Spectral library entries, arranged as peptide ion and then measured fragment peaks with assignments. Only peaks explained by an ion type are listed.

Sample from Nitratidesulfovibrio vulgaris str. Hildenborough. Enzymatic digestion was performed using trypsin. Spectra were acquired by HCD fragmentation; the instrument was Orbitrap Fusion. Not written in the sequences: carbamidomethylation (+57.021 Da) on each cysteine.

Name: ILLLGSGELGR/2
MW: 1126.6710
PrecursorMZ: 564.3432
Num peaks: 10
175.120 7 y1+
199.181 80 a2+
227.176 83 b2+
329.174 5 y7-H2O++
340.261 20 b3+
531.295 6 y5+
618.322 9 y6+
675.345 100 y7+
788.431 69 y8+
901.516 66 y9+
Probability: 99%

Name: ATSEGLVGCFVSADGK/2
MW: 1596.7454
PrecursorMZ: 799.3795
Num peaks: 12
173.093 8 b2+
204.135 25 y2+
274.104 8 internal SEG
319.162 11 y3+
477.234 49 y5+
541.264 23 b6-H2O+
576.300 10 y6+
723.366 11 y7+
883.391 7 y8+
940.424 100 y9+
1039.489 67 y10+
1209.598 24 y12+
Probability: 99%